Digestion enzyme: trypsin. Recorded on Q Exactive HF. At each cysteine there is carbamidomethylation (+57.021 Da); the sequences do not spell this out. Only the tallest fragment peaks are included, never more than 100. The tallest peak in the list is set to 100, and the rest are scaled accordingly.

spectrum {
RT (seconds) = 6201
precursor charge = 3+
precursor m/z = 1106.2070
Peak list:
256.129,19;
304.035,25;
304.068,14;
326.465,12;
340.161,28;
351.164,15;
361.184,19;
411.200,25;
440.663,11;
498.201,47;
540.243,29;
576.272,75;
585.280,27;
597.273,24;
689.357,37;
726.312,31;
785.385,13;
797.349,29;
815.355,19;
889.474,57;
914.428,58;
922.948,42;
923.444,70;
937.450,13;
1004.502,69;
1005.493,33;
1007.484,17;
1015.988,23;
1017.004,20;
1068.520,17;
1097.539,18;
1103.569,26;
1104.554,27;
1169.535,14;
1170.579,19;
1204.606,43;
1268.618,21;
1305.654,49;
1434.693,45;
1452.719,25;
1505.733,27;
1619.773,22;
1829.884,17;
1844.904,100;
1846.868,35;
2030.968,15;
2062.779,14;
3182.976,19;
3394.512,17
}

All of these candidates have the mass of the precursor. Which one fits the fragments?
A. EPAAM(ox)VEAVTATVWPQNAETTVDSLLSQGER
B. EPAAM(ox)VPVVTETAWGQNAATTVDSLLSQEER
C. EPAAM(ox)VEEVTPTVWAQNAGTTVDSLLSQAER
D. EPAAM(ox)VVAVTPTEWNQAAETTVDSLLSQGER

EPAAM(ox)VEAVTATVWPQNAETTVDSLLSQGER, listed as A.

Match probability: 0.99
Identified fragments: 1844.90 is y17; 576.27 is y5; 923.44 is y17++ iso1; 1004.50 is y9; 914.43 is b9; 889.47 is y8; 1305.65 is y12; 498.20 is b5-H2O; 1434.69 is y13; 1204.61 is y11; 922.95 is y17++; 689.36 is y6; 726.31 is b7-H2O; 540.24 is int PQNAE; 797.35 is b8-H2O; 340.16 is int PQN; 1505.73 is y14; 1103.57 is y10; 597.27 is b6-H2O; 1015.99 is y18++; 1619.77 is y15; 1268.62 is b13-H2O; 815.36 is b8; 361.18 is y3; 1007.48 is y18-NH3++; 1068.52 is b11-H2O; 2030.97 is y18; 351.16 is b4-H2O; 1169.54 is b12-H2O